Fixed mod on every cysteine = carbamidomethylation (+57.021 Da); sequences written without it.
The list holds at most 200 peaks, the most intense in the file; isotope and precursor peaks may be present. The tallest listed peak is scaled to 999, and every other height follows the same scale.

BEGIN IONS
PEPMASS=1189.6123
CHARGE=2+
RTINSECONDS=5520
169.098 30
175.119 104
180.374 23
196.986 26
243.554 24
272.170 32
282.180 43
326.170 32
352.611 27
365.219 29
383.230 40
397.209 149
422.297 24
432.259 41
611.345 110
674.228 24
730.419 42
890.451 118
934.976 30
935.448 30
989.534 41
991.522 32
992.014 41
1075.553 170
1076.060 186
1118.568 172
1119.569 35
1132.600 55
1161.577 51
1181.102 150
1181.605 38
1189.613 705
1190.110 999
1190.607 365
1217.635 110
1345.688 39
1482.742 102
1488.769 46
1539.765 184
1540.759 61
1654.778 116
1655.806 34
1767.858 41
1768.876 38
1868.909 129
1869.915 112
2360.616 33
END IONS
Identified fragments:
| m/z | ion |
|---|---|
| 169.098 | PA internal |
| 175.119 | y1 |
| 282.180 | LPA internal |
| 326.170 | b3 |
| 383.230 | PAIT internal |
| 397.209 | b4 |
| 432.259 | y4 |
| 611.345 | b6 |
| 730.419 | y7 |
| 890.451 | y8 |
| 934.976 | y17^2 |
| 989.534 | y9 |
| 991.522 | y18^2 |
| 1075.553 | y20^2 |
| 1076.060 | y20^2+i |
| 1118.568 | y10 |
| 1119.569 | y10+i |
| 1161.577 | b11 |
| 1181.102 | precursor-NH3^2 |
| 1181.605 | precursor-NH3^2+i |
| 1189.613 | precursor^2 |
| 1190.110 | precursor^2+i |
| 1190.607 | precursor^2+2i |
| 1217.635 | y11 |
| 1345.688 | y12 |
| 1482.742 | y13 |
| 1488.769 | b14 |
| 1539.765 | y14 |
| 1540.759 | y14+i |
| 1654.778 | y15 |
| 1767.858 | y16 |
| 1768.876 | y16+i |
| 1868.909 | y17 |
| 1869.915 | y17+i |
Likeliest peptide: DLPAITLDGHQVEVCANIGTVR (secure)
Mods: only the fixed ones
Calculated monoisotopic mass: 2377.2060 Da
Error: +1.7 ppm
Explained intensity: 92%
Bond coverage: 16 of 21
Taxon: Escherichia coli
Observed mass: 2377.210 Da
Stretches of unproven order: D1-L2, A16-I18, G19-V21

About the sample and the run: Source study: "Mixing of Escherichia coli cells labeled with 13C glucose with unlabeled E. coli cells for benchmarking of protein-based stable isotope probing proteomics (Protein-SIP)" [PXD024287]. In terms of species, the sample is from Escherichia coli. Conditions of this sample: strain: K-12; material: cell pellet; medium: M9 minimal medium with glucose. Proteins were cut into peptides with trypsin. The instrument in this experiment was Q Exactive Plus; ions were fragmented by HCD.